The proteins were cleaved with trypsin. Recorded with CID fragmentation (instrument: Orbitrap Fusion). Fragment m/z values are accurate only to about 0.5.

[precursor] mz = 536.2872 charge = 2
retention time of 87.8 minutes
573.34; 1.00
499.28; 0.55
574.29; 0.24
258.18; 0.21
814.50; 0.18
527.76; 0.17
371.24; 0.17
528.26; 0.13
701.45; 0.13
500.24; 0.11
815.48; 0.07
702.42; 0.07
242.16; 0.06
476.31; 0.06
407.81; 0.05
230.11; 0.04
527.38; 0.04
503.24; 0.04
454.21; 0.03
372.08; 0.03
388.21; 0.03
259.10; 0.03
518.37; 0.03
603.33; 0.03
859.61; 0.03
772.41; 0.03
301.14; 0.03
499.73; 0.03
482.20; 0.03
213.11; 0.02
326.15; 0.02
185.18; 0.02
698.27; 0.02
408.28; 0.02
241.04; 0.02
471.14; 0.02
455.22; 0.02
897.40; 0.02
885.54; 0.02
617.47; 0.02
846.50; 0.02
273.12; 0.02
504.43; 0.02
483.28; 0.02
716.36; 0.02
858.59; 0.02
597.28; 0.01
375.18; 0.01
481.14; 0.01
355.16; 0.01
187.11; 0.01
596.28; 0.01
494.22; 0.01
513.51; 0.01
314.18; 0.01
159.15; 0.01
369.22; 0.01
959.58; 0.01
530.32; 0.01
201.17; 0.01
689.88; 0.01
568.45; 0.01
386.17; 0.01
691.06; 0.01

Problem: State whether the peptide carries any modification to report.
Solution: No modifications to list.

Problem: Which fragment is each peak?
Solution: y4 = 476.31, y5 = 573.34, y6 = 701.45, y7 = 814.50, y7++ = 407.81, b2 = 258.18, b3 = 371.24, b4 = 499.28, b4-NH3 = 482.20, a2 = 230.11, precursor-H2O++ = 527.38, precursor-NH3++ = 528.26, b3 iso1 = 372.08, y5 iso1 = 574.29, y6 iso1 = 702.42, y7 iso1 = 815.48

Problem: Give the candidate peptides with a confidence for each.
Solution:
1) WALQPPGFR: near certain

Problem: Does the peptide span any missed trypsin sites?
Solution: No.

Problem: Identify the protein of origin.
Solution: Glycylpeptide N-tetradecanoyltransferase (AB1Y20_011640, A0AB34IHR2), residues 128 to 136.

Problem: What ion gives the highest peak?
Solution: That peak, m/z 573.34, is y5: the last 5 residues (PPGFR), charge 1+.

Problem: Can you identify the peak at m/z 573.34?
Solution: The peak at m/z 573.34 is y5: the last 5 residues (PPGFR), charge 1+.